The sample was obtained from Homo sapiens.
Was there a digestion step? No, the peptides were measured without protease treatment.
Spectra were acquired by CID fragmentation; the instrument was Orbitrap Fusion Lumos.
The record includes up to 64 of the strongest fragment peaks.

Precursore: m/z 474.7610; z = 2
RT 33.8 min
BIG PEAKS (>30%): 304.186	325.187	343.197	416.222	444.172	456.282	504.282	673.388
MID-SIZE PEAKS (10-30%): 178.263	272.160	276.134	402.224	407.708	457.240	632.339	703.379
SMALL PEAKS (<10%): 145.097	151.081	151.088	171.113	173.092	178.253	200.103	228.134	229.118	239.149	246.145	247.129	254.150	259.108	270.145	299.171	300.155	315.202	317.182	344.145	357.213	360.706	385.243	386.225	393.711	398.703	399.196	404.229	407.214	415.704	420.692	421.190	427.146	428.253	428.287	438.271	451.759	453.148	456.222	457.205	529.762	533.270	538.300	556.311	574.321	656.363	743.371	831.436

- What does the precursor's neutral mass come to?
  Neutral mass: 947.507 Da; formula: (m/z − 1.00728) × 2.

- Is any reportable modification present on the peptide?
  No, none to report.

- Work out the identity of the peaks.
  246.145  y2
317.182  y3
673.388  y6
276.134  b2
404.229  b3
533.270  b4
632.339  b5
703.379  b6
831.436  b7
416.222  b7^2
228.134  y2-18
229.118  y2-17
299.171  y3-18
300.155  y3-17
656.363  y6-17
259.108  b2-17
407.214  b7-18^2
407.708  b7-17^2
357.213  KEV internal
428.253  KEVA internal

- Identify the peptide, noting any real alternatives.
  FQKEVAQV
Confidence in the match: 99%
Close rivals: none found